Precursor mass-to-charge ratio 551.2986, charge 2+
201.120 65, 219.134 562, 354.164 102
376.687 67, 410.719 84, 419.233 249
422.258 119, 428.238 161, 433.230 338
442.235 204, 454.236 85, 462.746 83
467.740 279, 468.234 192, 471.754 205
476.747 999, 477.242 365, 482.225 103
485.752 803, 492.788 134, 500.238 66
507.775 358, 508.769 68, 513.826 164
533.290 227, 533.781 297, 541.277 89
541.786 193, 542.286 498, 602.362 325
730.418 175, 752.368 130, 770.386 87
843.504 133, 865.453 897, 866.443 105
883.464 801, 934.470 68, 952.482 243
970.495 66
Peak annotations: 219.134 (y2), 602.362 (y5), 730.418 (y6), 843.504 (y7), 422.258 (y7++), 500.238 (b4), 770.386 (b6), 883.464 (b7), 442.235 (b7++), 970.495 (b8), 485.752 (b8++), 354.164 (b3-H2O), 482.225 (b4-H2O), 752.368 (b6-H2O), 376.687 (b6-H2O++), 865.453 (b7-H2O), 866.443 (b7-NH3), 433.230 (b7-H2O++), 952.482 (b8-H2O), 476.747 (b8-H2O++), 477.242 (b8-NH3++)
Shortlist: {"EELQRNISL": 0.99}
Molecular formula: C46H80N14O17; Matched intensity: 66%; Bonds covered: 6 of 8; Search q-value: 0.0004; Protein match: C-type lectin domain family 12 member A (CLEC12A, Q5QGZ9); Location: 83-91; Protein's organism: Homo sapiens

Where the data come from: The sample was taken from Homo sapiens. Conditions of this sample: material: peripheral blood mononuclear cells; clinical group: acute myeloid leukemia; extract: HLA-bound peptides (immunoprecipitation). The peptides were analyzed without enzymatic digestion. Fragmented using CID.